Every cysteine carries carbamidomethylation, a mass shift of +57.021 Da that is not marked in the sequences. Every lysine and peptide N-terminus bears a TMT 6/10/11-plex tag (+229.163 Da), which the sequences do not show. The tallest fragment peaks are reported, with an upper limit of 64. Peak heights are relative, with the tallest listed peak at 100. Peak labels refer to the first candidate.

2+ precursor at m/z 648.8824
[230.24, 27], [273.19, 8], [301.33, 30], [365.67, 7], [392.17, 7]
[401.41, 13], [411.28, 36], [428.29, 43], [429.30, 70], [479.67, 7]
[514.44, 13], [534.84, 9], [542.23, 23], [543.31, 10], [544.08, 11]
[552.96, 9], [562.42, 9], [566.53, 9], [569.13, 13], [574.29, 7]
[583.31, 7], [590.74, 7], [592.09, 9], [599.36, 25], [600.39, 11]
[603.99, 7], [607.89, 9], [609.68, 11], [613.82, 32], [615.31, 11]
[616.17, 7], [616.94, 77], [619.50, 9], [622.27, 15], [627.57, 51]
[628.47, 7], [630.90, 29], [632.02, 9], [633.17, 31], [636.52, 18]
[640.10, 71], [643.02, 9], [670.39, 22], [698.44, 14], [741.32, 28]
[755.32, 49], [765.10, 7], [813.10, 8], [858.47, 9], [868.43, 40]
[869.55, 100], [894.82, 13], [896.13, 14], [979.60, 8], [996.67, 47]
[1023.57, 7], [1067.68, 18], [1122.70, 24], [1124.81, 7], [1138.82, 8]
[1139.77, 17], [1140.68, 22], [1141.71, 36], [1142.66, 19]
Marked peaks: y4 (428.29), y6 +AQ (627.57), y7 +A (698.44), y8 +G (755.32), y9 +L (868.43), y10 +Q (996.67), b1 +A (301.33), b2 +Q (429.30), b3 +L (542.23), b4 +G (599.36), b5 +A (670.39), b6 +A (741.32), b7 +Q (869.55), b9 +PG (1023.57), b10 +V (1122.70), y10-NH3 (979.60), b2-H2O (411.28), a1 (273.19), a2 (401.41), a3 (514.44), parent-H2O²⁺ (640.10), b3 iso1 (543.31), b4 iso1 (600.39), y6 iso1 (628.47)
Sequence: AQLGAAQPGVR
Match confidence: 0.99
Calculated monoisotopic mass: 1295.7513 Da; Precursor mass error: -0.8 ppm; Cleavages seen: 9 of 10; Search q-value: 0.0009; Species: Paratrimastix pyriformis; Measured neutral mass: 1295.750 Da

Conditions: Source organism: Paratrimastix pyriformis. The sample: material: cells; tmt channels: differential centrifugation subcellular fractions (LOPIT). Digestion enzyme: trypsin. Instrument: Orbitrap Fusion (fragmentation by CID). MS2 resolution: low (0.5 m/z tolerance).